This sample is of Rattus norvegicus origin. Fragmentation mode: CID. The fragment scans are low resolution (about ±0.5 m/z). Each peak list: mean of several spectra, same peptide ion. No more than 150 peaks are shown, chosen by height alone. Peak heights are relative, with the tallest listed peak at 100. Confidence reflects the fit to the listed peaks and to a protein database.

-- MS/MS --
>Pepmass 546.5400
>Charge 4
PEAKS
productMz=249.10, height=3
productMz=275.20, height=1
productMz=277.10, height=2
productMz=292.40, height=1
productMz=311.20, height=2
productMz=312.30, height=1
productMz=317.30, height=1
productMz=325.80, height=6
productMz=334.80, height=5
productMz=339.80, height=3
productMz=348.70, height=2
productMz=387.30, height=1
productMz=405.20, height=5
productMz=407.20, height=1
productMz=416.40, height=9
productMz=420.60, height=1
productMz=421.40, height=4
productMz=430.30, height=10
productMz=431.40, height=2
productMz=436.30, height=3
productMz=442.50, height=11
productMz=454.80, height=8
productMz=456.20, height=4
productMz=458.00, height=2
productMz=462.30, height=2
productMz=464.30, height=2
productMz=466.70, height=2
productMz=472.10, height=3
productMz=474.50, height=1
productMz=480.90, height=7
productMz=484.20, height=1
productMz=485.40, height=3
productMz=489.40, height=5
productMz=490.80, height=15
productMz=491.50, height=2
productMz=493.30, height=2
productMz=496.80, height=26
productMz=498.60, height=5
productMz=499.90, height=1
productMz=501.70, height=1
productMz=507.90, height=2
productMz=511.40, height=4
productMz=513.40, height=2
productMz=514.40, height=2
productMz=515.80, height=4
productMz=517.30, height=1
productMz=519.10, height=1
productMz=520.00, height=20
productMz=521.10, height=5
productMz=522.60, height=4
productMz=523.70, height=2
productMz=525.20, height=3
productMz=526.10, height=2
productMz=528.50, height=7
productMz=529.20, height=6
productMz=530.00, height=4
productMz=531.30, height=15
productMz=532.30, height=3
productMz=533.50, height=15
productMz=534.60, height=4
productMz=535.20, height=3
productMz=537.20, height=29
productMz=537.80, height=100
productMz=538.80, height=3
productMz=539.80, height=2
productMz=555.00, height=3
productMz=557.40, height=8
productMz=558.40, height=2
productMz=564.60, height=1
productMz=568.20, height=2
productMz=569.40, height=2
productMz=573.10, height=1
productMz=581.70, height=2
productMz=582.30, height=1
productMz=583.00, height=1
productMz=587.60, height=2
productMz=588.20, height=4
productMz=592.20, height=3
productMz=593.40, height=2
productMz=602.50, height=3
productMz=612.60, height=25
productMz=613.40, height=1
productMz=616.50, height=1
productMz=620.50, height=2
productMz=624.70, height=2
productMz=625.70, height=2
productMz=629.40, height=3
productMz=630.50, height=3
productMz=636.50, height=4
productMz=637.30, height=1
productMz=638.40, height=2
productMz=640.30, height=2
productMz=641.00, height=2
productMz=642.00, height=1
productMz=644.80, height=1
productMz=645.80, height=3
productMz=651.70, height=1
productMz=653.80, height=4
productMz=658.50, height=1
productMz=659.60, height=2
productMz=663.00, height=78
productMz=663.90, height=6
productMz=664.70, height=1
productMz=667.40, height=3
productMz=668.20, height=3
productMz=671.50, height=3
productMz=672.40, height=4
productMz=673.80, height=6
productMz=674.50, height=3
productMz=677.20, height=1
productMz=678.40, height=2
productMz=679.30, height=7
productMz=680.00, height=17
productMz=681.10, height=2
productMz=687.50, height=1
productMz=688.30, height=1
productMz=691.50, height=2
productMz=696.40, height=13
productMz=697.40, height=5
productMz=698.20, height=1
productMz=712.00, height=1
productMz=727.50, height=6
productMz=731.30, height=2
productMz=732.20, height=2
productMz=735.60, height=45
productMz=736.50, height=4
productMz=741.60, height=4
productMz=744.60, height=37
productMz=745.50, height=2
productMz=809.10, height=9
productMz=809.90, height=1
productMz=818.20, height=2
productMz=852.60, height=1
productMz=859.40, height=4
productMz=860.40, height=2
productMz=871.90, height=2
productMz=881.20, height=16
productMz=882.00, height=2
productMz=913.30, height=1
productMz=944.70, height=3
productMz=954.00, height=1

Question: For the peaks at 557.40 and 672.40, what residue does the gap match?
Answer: The two peaks differ by 115.00; this matches aspartate (D), residue mass 115.03.

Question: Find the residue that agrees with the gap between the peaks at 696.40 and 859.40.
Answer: Measured gap 163.00 versus residue mass 163.06: a match to tyrosine (Y).

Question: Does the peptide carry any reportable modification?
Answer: Modifications to report: none.

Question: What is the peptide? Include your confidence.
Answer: KYLGSFYTDSLVHDPLSLK [0.99]

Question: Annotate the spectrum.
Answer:
  430.30 b7 2+
  442.50 y12 3+ or y4-H2O
  496.80 y13 3+
  531.30 b5-H2O
  557.40 y5
  558.40 y5 isotope
  612.60 y11 2+
  663.00 y12 2+
  672.40 y6
  696.40 b6
  697.40 b6 isotope
  735.60 y13-H2O 2+
  744.60 y13 2+
  809.10 y14-H2O 2+
  859.40 b7
  860.40 b7 isotope
  881.20 y16-H2O 2+

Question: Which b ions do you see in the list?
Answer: b6 and b7.

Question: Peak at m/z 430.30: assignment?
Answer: That peak, m/z 430.30, is b7 2+: the first 7 residues (KYLGSFY), charge 2+.

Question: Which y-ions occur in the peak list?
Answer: y5, y6, y11, y12 and y13.

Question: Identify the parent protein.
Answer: 2-amino-3-carboxymuconate-6-semialdehyde decarboxylase (Acmsd, Q8R5M5), residues 257 to 275.